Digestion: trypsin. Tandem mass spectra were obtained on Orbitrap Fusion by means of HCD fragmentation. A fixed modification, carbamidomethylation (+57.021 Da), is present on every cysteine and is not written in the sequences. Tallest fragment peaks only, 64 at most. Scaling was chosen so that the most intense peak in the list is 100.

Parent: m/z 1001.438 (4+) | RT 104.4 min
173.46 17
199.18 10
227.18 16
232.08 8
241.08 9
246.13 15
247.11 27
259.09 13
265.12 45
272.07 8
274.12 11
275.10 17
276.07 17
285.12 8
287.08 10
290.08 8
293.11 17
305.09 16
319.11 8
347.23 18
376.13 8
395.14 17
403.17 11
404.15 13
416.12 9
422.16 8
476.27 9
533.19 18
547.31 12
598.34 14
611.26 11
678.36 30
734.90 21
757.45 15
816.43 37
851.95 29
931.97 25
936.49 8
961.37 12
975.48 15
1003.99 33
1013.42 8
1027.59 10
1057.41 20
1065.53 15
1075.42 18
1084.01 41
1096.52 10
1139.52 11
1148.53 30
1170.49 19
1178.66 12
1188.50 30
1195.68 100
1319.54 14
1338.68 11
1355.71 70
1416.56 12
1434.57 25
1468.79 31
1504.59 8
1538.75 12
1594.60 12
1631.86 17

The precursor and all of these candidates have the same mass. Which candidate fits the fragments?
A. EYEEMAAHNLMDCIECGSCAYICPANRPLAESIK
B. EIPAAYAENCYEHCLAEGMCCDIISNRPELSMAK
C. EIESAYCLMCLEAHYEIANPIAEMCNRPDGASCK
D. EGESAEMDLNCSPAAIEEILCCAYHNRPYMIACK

Candidate A: EYEEMAAHNLMDCIECGSCAYICPANRPLAESIK. How many b and y ions match? 27 for A, 1 for B, 1 for C and 0 for D.

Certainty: 99%
Peak identities: 232.08 [int CA] | 241.08 [int EE-H2O] | 246.13 [int CI-CO] | 259.09 [int EE] | 265.12 [a2] | 272.07 [int EC-H2O] | 274.12 [int CI] | 275.10 [b2-H2O] | 276.07 [int DC] | 287.08 [int CGS-H2O] | 290.08 [int EC] | 293.11 [b2] | 305.09 [int CGS] | 319.11 [int SCA] | 347.23 [y3] | 376.13 [int GSCA] | 395.14 [int CAY] | 403.17 [int CIE] | 404.15 [b3-H2O] | 422.16 [b3] | 476.27 [y4] | 533.19 [b4-H2O] | 547.31 [y5] | 598.34 [y11 2+] | 678.36 [y12 2+] | 734.90 [y13 2+] | 757.45 [y7] | 816.43 [y14 2+] | 851.95 [y15 2+] | 931.97 [y16 2+] | 961.37 [b8] | 975.48 [y17 2+] | 1003.99 [y18 2+] | 1027.59 [y9] | 1057.41 [b9-H2O] | 1075.42 [b9] | 1084.01 [y19 2+] | 1139.52 [y20-H2O 2+] | 1148.53 [y20 2+] | 1170.49 [b10-H2O] | 1178.66 [y11-NH3] | 1188.50 [b10] | 1195.68 [y11] | 1319.54 [b11] | 1338.68 [y12-NH3] | 1355.71 [y12] | 1416.56 [b12-H2O] | 1434.57 [b12] | 1468.79 [y13] | 1594.60 [b13] | 1631.86 [y14]